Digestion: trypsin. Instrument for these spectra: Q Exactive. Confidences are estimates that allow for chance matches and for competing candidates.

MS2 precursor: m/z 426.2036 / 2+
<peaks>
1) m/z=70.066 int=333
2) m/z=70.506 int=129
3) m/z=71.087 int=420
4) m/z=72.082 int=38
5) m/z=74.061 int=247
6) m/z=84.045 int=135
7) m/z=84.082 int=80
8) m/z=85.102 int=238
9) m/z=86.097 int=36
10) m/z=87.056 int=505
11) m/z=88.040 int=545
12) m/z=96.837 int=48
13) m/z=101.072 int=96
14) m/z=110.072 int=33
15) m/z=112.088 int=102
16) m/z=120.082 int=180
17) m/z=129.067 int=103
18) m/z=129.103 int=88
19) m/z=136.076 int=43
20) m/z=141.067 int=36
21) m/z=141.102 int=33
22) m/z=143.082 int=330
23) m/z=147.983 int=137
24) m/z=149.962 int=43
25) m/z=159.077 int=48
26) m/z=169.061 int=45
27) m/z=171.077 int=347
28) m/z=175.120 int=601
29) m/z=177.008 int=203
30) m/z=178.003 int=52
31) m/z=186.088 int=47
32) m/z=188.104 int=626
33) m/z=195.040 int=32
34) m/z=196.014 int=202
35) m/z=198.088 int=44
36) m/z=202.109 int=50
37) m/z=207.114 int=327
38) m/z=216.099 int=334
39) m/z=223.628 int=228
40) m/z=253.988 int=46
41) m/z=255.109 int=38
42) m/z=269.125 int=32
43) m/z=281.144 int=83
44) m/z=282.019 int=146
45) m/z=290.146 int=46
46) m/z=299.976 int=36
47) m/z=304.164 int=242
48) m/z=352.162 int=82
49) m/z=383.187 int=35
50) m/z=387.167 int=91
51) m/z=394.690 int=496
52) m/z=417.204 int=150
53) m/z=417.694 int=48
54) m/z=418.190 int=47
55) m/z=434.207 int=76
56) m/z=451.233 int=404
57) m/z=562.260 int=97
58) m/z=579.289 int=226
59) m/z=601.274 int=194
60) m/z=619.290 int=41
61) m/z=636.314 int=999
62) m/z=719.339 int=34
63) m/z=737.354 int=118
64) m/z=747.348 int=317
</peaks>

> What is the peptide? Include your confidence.
NTGQFER, 0.99

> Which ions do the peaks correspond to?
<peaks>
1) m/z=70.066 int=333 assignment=unknown
2) m/z=70.506 int=129 assignment=unknown
3) m/z=71.087 int=420 assignment=unknown
4) m/z=72.082 int=38 assignment=unknown
5) m/z=74.061 int=247 assignment=imm T
6) m/z=84.045 int=135 assignment=imm E-H2O
7) m/z=84.082 int=80 assignment=unknown
8) m/z=85.102 int=238 assignment=unknown
9) m/z=86.097 int=36 assignment=unknown
10) m/z=87.056 int=505 assignment=a1
11) m/z=88.040 int=545 assignment=unknown
12) m/z=96.837 int=48 assignment=unknown
13) m/z=101.072 int=96 assignment=imm Q
14) m/z=110.072 int=33 assignment=unknown
15) m/z=112.088 int=102 assignment=imm R-NH3
16) m/z=120.082 int=180 assignment=imm F
17) m/z=129.067 int=103 assignment=unknown
18) m/z=129.103 int=88 assignment=unknown
19) m/z=136.076 int=43 assignment=unknown
20) m/z=141.067 int=36 assignment=internal TG-H2O
21) m/z=141.102 int=33 assignment=unknown
22) m/z=143.082 int=330 assignment=unknown
23) m/z=147.983 int=137 assignment=unknown
24) m/z=149.962 int=43 assignment=unknown
25) m/z=159.077 int=48 assignment=internal TG
26) m/z=169.061 int=45 assignment=unknown
27) m/z=171.077 int=347 assignment=unknown
28) m/z=175.120 int=601 assignment=y1
29) m/z=177.008 int=203 assignment=unknown
30) m/z=178.003 int=52 assignment=unknown
31) m/z=186.088 int=47 assignment=internal GQ
32) m/z=188.104 int=626 assignment=a2
33) m/z=195.040 int=32 assignment=unknown
34) m/z=196.014 int=202 assignment=unknown
35) m/z=198.088 int=44 assignment=b2-H2O
36) m/z=202.109 int=50 assignment=unknown
37) m/z=207.114 int=327 assignment=unknown
38) m/z=216.099 int=334 assignment=b2
39) m/z=223.628 int=228 assignment=unknown
40) m/z=253.988 int=46 assignment=unknown
41) m/z=255.109 int=38 assignment=b3-H2O
42) m/z=269.125 int=32 assignment=unknown
43) m/z=281.144 int=83 assignment=y4-H2O²⁺
44) m/z=282.019 int=146 assignment=unknown
45) m/z=290.146 int=46 assignment=y4²⁺
46) m/z=299.976 int=36 assignment=unknown
47) m/z=304.164 int=242 assignment=y2
48) m/z=352.162 int=82 assignment=unknown
49) m/z=383.187 int=35 assignment=unknown
50) m/z=387.167 int=91 assignment=unknown
51) m/z=394.690 int=496 assignment=unknown
52) m/z=417.204 int=150 assignment=precursor-H2O²⁺
53) m/z=417.694 int=48 assignment=precursor-NH3²⁺
54) m/z=418.190 int=47 assignment=unknown
55) m/z=434.207 int=76 assignment=y3-NH3
56) m/z=451.233 int=404 assignment=y3
57) m/z=562.260 int=97 assignment=y4-NH3
58) m/z=579.289 int=226 assignment=y4
59) m/z=601.274 int=194 assignment=unknown
60) m/z=619.290 int=41 assignment=y5-NH3
61) m/z=636.314 int=999 assignment=y5
62) m/z=719.339 int=34 assignment=unknown
63) m/z=737.354 int=118 assignment=unknown
64) m/z=747.348 int=317 assignment=unknown
</peaks>

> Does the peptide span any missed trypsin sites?
It has none.

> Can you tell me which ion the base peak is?
The peak at m/z 636.314 is y5: the last 5 residues (GQFER), charge 1+.

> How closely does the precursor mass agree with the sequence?
The mass error is -0.8 ppm, as the calculated m/z is 426.2039.

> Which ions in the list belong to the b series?
b2.